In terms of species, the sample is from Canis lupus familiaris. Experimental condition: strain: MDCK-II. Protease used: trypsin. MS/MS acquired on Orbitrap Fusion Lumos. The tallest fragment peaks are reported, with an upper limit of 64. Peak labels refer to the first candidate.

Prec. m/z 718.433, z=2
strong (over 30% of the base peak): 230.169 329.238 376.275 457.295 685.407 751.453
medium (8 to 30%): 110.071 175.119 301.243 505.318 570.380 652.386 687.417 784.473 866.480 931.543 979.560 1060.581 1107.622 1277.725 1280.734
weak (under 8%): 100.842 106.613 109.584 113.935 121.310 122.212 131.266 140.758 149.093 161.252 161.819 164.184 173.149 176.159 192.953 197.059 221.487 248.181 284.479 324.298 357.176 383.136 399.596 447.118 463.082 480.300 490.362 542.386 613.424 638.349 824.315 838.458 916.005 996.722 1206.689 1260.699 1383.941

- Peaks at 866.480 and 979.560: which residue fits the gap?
  Gap of 113.080 observed, consistent with residue mass 113.084 for leucine or isoleucine (L/I).

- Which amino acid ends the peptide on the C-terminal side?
  Lysine, i.e. K.

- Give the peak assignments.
  - y1 +K(tmt), 376.275
- y2 +E, 505.318
- y3 +F, 652.386
- y4 +V, 751.453
- y5 +D, 866.480
- y6 +I, 979.560
- y7 +Q, 1107.622
- b1 +(tmt)-V, 329.238
- b2 +Q, 457.295
- b3 +I, 570.380
- b4 +D, 685.407
- b5 +V, 784.473
- b6 +F, 931.543
- b7 +E, 1060.581
- a1, 301.243
- a3, 542.386
- int. QID, 357.176
- intact tag, 230.169

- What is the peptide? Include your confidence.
  (tmt)-VQIDVFEK(tmt)
Match probability: 0.99

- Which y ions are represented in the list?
  y1, y2, y3, y4, y5, y6 and y7.

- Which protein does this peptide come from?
  Prenylcysteine oxidase 1 like (GRPEL2, A0A8C0LZ49), residues 184 to 191 (shared; other genes: 1).

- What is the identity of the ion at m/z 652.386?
  m/z 652.386 is y3: the last 3 residues (FEK), charge 1+.